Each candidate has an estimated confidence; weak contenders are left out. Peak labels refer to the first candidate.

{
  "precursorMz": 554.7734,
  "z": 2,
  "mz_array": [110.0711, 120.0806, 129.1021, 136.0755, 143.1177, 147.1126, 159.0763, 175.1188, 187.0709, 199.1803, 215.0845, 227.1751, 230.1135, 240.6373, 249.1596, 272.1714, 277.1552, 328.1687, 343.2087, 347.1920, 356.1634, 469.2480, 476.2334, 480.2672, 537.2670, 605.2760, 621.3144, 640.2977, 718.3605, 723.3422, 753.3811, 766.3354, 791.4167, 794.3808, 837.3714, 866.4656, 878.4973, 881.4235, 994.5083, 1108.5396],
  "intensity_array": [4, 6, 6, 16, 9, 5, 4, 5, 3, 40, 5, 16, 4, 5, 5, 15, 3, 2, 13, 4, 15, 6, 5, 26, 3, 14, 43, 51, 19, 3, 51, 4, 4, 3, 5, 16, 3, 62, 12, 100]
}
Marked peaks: 175.1188 is y1 +R | 272.1714 is y2 +P | 343.2087 is y3 +A | 480.2672 is y4 +H | 240.6373 is y4++ | 640.2977 is y5 +C[+57.0215] | 753.3811 is y6 +L | 866.4656 is y7 +I | 356.1634 is b3 +C[+39.9949]VI | 469.2480 is b4 +L | 766.3354 is b6 +C[+57.0215]H | 837.3714 is b7 +A | 215.0845 is a2 | 328.1687 is a3 | 1108.5396 is precursor | 110.0711 is immonium H
Assignment: C[+39.9949]VILC[+57.0215]HAPR
Confidence: moderate
Lower-ranked matches: n/a
Observed mass: 1107.532 Da

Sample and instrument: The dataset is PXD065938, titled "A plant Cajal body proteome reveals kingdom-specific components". Sample: Nicotiana benthamiana. Conditions of this sample: material: leaf nuclear fractions and isolated Cajal bodies; extract: fluorescence-activated sorted nuclei and particles, crosslink reversed; method: label-free, Orbitrap Exploris 480, top20 HCD; pooled peak list. The proteins had been digested by trypsin. The peak lists were processed by MaxQuant, which moves fragments of known charge to their 1+ m/z.